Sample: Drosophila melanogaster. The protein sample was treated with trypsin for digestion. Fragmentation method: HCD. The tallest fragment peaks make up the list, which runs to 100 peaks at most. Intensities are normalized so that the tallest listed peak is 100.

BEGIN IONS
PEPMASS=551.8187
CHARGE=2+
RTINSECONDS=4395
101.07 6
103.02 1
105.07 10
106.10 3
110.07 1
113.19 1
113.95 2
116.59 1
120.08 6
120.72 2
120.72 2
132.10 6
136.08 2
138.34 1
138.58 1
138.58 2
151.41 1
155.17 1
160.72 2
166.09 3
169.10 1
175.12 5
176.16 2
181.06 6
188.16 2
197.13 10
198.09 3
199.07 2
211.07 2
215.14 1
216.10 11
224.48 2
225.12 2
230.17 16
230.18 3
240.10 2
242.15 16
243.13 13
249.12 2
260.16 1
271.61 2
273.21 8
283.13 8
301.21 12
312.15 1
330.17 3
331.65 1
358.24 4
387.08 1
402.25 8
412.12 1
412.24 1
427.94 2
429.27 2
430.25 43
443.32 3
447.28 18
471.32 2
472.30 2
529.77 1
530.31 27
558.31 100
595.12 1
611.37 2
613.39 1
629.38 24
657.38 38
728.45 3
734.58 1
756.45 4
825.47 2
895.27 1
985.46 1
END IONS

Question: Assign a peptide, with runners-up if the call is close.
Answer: [TMT6plex]-AEQVVSQL
Probability correct: 99%

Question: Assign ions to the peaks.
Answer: 132.10 -> y1 +L; 260.16 -> y2 +Q; 301.21 -> b1 +[TMT6plex]-A; 430.25 -> b2 +E; 558.31 -> b3 +Q; 657.38 -> b4 +V; 756.45 -> b5 +V; 242.15 -> y2-H2O; 243.13 -> y2-NH3; 330.17 -> y3-NH3; 412.24 -> b2-H2O; 825.47 -> b6-H2O; 273.21 -> a1; 402.25 -> a2; 530.31 -> a3; 629.38 -> a4; 728.45 -> a5; 198.09 -> int. SQ-H2O; 216.10 -> int. SQ; 101.07 -> immonium Q; 230.17 -> tag ion

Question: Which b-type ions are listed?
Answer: b1, b2, b3, b4 and b5.

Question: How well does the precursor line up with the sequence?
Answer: We calculate m/z 551.8189, so the error is -0.4 ppm.